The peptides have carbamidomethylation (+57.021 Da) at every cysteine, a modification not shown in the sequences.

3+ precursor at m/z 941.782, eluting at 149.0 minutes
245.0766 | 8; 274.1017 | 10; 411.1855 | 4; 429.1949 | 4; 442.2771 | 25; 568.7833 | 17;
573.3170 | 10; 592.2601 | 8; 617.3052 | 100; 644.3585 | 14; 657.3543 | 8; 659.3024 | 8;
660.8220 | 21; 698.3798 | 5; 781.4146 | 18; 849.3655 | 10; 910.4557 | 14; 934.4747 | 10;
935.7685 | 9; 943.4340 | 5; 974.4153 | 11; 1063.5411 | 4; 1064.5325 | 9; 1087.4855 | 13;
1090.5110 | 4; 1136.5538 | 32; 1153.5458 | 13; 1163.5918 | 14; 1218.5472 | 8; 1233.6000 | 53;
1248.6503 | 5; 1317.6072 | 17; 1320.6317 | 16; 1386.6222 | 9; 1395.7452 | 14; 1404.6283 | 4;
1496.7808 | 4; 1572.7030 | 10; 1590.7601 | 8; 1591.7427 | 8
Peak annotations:
y4	442.2771
y5	573.3170
y6	644.3585
y7	781.4146
y8	910.4557
y10	1136.5538
y10^2+	568.7833
y11	1233.6000
y11^2+	617.3052
y12	1320.6317
y12^2+	660.8220
b2	245.0766
b4	429.1949
b5	592.2601
b8	974.4153
b9	1087.4855
b11	1317.6072
b11^2+	659.3024
b12	1404.6283
b4-H2O	411.1855
b12-H2O	1386.6222
b14-H2O	1572.7030
precursor-H2O^3+	935.7685
Proposed sequence: EDLAYMNHIMVSVSPPEEHAMPIGR - 0.99
Chemical formula: C122H191N33O38S3; Explained intensity: 75%; Species: Homo sapiens

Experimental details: The specimen is from Homo sapiens. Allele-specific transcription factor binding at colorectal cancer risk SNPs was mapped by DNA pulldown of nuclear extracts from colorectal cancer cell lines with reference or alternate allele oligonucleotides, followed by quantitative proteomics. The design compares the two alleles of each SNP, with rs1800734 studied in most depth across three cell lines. Recorded for this sample: strain: LoVo. The proteins were cleaved with trypsin. Acquired with HCD fragmentation.